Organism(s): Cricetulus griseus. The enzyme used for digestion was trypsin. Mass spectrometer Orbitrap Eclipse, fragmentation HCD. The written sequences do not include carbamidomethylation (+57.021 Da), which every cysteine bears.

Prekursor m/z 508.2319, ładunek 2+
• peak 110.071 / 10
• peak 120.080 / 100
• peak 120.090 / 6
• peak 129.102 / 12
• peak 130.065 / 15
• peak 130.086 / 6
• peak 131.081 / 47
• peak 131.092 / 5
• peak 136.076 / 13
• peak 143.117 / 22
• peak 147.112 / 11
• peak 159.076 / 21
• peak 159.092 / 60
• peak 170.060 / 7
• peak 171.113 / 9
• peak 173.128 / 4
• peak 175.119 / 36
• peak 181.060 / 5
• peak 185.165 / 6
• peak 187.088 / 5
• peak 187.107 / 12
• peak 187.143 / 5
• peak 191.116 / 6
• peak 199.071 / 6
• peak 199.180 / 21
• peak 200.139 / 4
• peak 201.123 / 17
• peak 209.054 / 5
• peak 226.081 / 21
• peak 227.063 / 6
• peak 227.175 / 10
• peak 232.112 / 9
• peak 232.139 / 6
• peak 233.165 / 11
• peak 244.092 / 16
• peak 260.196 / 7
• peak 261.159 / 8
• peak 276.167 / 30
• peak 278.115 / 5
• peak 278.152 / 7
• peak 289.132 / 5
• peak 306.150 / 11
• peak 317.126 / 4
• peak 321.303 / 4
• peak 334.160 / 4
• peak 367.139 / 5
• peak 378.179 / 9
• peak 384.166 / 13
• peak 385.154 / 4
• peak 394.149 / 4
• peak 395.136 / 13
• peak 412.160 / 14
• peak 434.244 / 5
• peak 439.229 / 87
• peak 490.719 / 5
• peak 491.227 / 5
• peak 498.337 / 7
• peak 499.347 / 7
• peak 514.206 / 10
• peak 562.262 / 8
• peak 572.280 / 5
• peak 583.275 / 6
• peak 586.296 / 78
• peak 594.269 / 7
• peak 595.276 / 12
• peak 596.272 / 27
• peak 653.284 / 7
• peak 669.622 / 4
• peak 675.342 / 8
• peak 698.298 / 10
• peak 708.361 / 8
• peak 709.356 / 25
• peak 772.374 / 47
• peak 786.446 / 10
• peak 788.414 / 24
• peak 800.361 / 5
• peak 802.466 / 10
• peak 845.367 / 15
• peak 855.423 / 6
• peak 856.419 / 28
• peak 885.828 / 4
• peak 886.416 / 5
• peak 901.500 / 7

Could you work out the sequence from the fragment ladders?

Precursor record: m/z 508.2319 | charge 2+ | neutral mass 1014.449 Da.

y ladder, read from the C-terminal end, beginning with water plus a proton (19.018):
y1 175.119: +156.101 = R
y2 276.167: +101.048 = T
y3 439.229: +163.062 = Y
y4 586.296: +147.067 = F
y5 772.374: +186.078 = W
y6 886.416: +114.042 = N
What is left from the last y ion to MH+: 129.04 = E

It matches ENWFYTR, which is 1014.456 Da by calculation.

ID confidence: 99%
Labelled peaks: y1 = 175.119 | y2 = 276.167 | y3 = 439.229 | y4 = 586.296 | y5 = 772.374 | y6 = 886.416 | b2 = 244.092 | y5-17^2+ = 378.179 | b2-18 = 226.081 | b2-17 = 227.063 | b3-18 = 412.160 | Imm-F = 120.080 | Imm-Y = 136.076 | Imm-W = 159.092